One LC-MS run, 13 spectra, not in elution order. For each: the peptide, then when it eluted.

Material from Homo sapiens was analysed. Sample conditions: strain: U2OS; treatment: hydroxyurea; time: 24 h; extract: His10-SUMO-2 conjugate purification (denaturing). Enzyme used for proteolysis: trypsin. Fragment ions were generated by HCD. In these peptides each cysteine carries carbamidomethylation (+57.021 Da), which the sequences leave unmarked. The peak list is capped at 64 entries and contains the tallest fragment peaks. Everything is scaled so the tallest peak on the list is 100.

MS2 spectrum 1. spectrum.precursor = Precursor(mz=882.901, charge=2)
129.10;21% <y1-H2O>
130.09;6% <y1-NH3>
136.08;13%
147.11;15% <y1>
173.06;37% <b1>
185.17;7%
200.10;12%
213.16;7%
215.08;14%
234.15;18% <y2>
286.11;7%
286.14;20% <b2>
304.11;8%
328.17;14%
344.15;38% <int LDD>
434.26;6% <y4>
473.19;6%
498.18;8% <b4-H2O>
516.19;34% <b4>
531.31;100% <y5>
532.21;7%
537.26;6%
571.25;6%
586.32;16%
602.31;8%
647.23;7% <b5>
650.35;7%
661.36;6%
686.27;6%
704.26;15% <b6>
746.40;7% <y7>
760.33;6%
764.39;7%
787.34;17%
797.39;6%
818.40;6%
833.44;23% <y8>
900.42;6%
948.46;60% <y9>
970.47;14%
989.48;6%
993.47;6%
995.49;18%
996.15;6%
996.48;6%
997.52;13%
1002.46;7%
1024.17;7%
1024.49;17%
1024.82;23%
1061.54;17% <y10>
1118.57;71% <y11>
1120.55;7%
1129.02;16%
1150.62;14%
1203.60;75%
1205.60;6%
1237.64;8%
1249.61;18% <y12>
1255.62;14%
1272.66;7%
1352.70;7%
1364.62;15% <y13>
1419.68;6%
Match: (carb)-ELDDMGLDSSQPSLSK
Conf.: secure
Eluted at 65.9 min

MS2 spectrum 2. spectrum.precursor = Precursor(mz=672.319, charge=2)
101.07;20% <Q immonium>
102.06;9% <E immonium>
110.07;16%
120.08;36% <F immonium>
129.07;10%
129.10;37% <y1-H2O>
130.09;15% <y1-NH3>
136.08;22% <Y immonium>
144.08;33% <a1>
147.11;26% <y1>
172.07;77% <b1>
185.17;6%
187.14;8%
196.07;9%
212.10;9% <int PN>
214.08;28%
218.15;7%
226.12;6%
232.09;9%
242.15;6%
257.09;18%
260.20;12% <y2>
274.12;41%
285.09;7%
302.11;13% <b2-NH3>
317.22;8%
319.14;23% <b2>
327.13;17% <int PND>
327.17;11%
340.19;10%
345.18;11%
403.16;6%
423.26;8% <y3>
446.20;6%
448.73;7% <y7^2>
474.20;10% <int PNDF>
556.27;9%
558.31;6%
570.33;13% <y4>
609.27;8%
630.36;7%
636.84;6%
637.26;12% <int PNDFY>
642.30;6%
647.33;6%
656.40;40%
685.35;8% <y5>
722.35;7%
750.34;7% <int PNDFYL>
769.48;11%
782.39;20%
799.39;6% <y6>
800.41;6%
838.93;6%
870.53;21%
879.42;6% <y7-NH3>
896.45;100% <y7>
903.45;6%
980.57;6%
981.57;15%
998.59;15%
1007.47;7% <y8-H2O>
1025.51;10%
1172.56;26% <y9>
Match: (carb)-QFEPNDFYLK
Conf.: secure
Eluted at 72.9 min

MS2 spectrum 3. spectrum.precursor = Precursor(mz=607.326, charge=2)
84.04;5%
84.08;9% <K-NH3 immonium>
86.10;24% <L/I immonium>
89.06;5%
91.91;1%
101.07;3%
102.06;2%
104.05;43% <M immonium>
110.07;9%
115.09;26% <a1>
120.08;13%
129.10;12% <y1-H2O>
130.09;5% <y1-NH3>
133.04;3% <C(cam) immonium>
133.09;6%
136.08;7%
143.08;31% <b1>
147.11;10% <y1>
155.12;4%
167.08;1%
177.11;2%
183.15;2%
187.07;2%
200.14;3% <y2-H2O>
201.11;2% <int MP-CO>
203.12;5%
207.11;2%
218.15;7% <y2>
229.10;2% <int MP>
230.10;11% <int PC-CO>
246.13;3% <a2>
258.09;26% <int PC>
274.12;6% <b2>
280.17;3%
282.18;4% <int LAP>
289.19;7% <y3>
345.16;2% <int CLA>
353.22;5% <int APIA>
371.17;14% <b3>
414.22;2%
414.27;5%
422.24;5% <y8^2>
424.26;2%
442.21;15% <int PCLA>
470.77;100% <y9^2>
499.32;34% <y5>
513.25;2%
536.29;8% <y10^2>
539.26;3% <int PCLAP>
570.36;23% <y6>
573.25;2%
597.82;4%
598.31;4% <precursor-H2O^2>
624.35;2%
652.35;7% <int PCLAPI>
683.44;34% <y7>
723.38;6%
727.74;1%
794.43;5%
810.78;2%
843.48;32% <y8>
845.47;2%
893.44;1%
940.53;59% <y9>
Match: (carb)-VMPCLAPIAAK
Conf.: secure
Eluted at 73.9 min

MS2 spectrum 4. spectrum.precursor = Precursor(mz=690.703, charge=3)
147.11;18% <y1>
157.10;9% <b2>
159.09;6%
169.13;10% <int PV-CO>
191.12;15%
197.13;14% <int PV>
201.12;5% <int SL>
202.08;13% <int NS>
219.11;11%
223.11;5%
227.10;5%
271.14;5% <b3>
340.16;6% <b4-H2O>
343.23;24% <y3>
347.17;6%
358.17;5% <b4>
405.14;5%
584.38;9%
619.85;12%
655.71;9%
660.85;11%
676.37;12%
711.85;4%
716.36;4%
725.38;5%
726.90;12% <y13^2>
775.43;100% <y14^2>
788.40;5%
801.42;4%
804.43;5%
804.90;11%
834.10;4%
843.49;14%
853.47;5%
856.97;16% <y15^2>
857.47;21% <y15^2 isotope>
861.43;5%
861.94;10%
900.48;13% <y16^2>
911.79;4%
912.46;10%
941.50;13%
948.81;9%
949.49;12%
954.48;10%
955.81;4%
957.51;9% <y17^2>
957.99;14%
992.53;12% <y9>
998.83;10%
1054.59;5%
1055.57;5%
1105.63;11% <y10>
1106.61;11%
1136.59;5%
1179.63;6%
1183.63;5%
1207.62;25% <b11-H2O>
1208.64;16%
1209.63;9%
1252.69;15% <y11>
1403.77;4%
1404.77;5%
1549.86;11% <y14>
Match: GVNSYPSLFIFRSGMAPVK
Conf.: secure
Eluted at 75.2 min

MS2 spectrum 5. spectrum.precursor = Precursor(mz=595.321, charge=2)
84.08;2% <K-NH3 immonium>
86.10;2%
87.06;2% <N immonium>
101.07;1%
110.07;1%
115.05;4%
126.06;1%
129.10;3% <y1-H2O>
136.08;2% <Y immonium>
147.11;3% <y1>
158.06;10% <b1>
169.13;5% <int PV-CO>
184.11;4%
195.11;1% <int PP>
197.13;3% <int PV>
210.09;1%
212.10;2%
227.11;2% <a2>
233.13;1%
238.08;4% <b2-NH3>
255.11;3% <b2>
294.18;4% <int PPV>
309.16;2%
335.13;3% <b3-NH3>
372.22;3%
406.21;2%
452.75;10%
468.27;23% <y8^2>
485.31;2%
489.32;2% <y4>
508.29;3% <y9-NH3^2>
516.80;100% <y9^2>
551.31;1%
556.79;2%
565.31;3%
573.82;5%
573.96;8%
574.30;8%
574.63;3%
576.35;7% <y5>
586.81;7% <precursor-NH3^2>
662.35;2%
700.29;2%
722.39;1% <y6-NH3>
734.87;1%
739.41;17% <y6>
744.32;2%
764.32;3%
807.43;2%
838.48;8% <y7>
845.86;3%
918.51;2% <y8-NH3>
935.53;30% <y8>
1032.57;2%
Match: (carb)-NPPVYSSRVK
Conf.: secure
Eluted at 29.8 min

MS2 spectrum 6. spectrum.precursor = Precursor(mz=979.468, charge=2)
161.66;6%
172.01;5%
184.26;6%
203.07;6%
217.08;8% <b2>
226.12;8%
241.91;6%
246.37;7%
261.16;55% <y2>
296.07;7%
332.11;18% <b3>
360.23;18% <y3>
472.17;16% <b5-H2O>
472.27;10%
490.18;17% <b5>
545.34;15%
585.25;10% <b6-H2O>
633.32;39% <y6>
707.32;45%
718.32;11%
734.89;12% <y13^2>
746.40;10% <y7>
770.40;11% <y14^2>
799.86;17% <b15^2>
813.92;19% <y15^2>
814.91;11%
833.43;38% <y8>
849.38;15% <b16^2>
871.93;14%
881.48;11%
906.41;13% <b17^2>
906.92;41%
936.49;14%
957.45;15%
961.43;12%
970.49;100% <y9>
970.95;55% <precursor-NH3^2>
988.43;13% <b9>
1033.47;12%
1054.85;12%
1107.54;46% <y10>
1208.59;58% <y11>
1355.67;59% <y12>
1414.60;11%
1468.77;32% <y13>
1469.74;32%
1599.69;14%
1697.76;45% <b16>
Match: SEDSALFTHHSLGSEVNK
Conf.: secure
Eluted at 40.4 min

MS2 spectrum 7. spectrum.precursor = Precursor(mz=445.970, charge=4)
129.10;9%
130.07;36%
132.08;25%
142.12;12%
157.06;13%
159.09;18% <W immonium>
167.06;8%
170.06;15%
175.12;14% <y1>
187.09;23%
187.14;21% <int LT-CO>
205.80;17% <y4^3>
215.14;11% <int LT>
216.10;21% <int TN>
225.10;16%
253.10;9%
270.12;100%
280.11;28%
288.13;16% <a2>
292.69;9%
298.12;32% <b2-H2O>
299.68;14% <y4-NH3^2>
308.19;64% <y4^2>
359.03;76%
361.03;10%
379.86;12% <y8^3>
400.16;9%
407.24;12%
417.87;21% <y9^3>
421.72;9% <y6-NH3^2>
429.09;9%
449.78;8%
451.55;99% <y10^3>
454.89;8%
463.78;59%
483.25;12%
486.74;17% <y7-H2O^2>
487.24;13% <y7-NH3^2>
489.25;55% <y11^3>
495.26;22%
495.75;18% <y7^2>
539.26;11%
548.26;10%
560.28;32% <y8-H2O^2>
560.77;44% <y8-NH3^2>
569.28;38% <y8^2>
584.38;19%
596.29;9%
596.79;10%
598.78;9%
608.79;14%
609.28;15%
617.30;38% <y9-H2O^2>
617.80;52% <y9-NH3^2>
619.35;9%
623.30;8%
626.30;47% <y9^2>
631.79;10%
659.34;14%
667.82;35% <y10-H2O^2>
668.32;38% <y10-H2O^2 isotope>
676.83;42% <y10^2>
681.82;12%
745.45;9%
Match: EWLTNFMEDRRQR
Conf.: secure
Eluted at 58.1 min

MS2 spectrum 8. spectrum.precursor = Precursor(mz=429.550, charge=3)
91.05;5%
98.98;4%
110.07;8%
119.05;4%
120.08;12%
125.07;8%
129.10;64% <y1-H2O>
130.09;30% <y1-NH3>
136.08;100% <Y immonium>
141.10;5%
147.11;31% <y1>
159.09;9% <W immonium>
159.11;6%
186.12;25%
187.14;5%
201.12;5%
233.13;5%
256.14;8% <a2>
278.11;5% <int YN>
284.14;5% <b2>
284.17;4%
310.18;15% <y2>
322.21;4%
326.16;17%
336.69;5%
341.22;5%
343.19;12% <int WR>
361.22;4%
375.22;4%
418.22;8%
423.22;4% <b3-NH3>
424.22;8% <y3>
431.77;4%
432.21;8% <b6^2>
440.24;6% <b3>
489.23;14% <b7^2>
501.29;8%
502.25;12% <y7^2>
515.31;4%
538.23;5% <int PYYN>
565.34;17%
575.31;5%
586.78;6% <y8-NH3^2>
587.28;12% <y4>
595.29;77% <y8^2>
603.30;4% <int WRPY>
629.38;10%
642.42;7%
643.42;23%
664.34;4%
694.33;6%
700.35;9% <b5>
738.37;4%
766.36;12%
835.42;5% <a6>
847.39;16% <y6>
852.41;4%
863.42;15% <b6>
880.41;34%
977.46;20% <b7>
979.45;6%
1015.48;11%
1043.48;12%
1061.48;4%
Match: PWRPYYNYK
Conf.: secure
Eluted at 41.3 min

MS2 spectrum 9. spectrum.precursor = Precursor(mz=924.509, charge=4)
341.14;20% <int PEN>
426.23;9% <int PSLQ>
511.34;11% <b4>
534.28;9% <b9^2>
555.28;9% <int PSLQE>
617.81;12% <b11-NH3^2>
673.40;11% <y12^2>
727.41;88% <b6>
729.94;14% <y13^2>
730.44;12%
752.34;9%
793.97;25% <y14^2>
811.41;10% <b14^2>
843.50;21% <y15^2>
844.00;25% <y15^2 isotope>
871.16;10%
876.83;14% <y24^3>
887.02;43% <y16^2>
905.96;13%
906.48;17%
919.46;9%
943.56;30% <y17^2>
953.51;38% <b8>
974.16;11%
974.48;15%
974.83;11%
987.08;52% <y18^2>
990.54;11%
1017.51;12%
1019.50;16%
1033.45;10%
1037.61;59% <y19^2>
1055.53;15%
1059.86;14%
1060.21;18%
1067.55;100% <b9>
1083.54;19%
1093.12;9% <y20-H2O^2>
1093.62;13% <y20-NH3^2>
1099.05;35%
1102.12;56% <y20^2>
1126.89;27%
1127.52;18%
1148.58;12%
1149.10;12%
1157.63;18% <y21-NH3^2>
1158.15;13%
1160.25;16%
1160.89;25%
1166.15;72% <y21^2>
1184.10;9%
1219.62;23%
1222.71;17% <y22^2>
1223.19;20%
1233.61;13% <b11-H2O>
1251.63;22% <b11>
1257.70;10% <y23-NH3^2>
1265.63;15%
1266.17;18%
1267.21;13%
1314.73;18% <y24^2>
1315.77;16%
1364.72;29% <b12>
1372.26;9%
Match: RLLQSEPENPSLQETSLSVQLSNLGTVRTLRTK
Conf.: secure
Eluted at 67.6 min

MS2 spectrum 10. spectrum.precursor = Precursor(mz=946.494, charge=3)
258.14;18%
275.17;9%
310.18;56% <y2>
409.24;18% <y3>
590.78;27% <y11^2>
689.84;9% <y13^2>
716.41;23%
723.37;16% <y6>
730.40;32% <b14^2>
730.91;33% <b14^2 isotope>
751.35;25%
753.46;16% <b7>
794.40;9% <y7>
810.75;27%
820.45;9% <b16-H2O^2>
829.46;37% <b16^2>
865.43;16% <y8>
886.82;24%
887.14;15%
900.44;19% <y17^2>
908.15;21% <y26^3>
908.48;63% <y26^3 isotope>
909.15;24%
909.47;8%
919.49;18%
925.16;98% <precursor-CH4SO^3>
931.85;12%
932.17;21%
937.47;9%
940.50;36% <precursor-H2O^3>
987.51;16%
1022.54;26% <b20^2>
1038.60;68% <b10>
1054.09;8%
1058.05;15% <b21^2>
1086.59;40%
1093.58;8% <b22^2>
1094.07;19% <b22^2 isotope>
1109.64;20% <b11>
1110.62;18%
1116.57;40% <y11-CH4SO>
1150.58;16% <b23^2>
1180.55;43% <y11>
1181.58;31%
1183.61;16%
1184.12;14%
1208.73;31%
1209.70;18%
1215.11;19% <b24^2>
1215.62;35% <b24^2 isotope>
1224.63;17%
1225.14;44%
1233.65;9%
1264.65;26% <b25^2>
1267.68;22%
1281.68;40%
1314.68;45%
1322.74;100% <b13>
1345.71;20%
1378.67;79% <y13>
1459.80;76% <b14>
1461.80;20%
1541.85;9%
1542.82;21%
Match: DLRLAIALGDAVNHPTPM(ox)AAAANEVYK
Conf.: secure
Eluted at 69.9 min

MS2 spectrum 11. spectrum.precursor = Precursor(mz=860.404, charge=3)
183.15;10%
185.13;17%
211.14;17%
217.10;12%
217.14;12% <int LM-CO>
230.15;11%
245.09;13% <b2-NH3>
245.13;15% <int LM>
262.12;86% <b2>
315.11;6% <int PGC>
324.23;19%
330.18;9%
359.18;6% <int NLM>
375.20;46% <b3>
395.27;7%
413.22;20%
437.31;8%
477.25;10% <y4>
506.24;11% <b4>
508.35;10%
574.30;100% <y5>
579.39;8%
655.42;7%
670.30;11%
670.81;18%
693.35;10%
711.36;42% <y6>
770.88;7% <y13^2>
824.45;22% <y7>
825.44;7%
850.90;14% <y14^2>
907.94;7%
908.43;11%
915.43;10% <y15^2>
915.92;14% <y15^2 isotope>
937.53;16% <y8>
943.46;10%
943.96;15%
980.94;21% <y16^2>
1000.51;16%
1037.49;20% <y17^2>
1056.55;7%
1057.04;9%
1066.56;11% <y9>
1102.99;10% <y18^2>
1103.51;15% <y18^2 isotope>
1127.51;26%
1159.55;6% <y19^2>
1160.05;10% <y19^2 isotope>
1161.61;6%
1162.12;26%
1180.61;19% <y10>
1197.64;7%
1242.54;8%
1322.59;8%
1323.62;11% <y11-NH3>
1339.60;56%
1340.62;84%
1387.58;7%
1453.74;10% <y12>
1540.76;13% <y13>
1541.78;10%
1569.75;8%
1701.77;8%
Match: FNLMLMECSICNEIIHPGCLK
Conf.: secure
Eluted at 93.3 min

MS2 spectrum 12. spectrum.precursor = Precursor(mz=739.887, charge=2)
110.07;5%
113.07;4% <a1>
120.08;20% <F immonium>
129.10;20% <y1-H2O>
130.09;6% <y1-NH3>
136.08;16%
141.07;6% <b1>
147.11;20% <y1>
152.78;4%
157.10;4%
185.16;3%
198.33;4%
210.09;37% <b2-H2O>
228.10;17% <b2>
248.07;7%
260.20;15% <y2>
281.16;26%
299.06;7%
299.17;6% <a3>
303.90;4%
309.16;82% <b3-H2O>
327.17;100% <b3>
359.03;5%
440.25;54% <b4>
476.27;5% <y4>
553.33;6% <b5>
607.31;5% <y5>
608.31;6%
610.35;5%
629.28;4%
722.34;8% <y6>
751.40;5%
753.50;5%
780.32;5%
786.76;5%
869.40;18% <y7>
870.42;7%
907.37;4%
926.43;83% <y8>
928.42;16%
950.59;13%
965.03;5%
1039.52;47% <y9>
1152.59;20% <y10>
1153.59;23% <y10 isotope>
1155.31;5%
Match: (carb)-PSVLLGFDMSELK
Conf.: probable
Eluted at 100.2 min

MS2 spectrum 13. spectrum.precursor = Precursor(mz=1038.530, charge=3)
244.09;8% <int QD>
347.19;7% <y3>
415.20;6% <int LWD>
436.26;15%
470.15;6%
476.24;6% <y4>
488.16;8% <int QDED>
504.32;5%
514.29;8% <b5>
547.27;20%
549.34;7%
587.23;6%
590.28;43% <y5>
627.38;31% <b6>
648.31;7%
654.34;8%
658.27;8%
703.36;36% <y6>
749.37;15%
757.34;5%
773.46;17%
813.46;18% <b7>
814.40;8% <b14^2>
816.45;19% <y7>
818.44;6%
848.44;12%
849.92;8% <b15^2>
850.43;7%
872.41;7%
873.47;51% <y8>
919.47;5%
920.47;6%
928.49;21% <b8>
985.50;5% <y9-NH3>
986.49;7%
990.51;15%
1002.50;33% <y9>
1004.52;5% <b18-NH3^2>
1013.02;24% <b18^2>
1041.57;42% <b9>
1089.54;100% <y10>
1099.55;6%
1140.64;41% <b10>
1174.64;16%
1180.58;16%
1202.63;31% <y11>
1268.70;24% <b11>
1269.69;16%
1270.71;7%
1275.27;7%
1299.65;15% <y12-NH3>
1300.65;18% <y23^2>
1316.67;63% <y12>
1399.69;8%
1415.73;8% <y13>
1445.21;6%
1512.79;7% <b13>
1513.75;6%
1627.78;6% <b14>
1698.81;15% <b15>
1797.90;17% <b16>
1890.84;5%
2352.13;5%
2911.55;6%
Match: KGNTLLWDIVQDEDAVNLSEGLINEAEK
Conf.: secure
Eluted at 95.5 min